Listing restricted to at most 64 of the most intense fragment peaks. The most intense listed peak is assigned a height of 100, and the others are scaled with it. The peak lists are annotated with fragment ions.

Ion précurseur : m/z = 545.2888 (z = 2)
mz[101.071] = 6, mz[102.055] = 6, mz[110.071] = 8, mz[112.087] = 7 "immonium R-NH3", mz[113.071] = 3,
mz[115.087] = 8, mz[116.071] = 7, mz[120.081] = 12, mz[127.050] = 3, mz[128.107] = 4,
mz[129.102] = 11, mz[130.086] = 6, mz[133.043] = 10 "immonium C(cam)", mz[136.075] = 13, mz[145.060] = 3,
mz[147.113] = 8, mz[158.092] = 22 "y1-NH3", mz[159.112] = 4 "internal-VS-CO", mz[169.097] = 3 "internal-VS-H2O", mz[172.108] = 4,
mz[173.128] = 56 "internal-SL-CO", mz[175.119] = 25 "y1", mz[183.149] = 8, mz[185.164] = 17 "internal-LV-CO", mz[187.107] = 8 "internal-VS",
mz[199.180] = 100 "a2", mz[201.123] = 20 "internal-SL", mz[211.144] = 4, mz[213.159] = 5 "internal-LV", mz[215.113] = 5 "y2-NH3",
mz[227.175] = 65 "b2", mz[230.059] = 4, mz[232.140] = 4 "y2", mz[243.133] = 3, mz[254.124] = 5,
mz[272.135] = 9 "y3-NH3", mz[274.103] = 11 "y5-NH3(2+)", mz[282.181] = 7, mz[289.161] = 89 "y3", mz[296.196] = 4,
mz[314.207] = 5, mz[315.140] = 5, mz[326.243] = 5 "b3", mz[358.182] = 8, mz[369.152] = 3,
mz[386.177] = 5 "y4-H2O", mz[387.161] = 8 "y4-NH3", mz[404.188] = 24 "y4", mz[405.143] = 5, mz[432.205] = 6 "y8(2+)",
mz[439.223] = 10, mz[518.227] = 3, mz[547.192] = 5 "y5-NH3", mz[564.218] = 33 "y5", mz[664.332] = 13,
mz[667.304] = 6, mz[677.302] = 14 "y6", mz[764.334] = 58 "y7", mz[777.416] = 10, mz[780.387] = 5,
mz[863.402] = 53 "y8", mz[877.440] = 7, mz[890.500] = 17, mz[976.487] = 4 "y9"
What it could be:
* LLVSLC(cam)N(deam)GGR, almost certain, 99%
PTMs: carbamidomethylation on C6 and deamidation on N7 | Monoisotopic mass: 1088.5648 Da | Explained intensity: 74% | Bond coverage: 9 of 9 | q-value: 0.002 | Residues whose order the peaks leave open: none

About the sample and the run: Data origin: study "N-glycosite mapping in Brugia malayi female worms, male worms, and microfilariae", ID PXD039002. The sample comes from Brugia malayi. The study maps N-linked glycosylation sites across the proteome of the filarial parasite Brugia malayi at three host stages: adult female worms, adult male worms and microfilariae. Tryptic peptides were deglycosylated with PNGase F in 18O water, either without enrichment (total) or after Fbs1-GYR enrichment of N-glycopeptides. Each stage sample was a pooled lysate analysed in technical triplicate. Conditions of this sample: material: microfilariae; time: microfilariae; treatment: PNGase F deglycosylation in 18O water; extract: total tryptic peptides (no enrichment). Cleavage enzyme: trypsin. MS/MS on Q Exactive, fragmentation by HCD.